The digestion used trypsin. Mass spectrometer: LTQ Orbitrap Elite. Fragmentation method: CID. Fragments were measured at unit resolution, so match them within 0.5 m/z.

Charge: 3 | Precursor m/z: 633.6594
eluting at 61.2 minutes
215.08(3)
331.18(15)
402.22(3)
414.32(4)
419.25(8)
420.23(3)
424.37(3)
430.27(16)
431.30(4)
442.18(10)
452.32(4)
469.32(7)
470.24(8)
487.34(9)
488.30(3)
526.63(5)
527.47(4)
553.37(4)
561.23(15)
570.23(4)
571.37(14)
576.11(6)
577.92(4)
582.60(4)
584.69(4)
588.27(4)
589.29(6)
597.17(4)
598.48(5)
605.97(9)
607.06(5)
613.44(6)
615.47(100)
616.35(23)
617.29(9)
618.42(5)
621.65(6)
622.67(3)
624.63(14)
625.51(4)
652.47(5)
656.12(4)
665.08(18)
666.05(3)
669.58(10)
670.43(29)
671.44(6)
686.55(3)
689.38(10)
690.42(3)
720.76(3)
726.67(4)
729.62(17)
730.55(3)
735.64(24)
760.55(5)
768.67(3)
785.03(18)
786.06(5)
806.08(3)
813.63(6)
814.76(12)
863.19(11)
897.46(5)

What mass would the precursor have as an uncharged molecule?
1897.956 Da; that is (m/z − 1.00728) times 3.

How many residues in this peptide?
It has 18 residues.

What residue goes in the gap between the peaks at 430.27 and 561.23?
The separation is 130.96, consistent with methionine (M) at residue mass 131.04.

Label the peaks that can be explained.
y11^2 at 615.47; b7 at 670.43; b14^2 at 735.64; b15^2 at 785.03; y12^2 at 665.08; y13^2 at 729.62; y4 at 430.27; y3 at 331.18; y5 at 561.23; b6 at 571.37; y15^2 at 814.76; b17^2 at 863.19; y6 at 689.38; b5 at 442.18; b12^2 at 605.97; y7 at 760.55; y4 M+1 at 431.30; y6 M+1 at 690.42

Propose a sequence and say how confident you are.
SAIGIEVPNEEAQMVGVR
Conf.: firm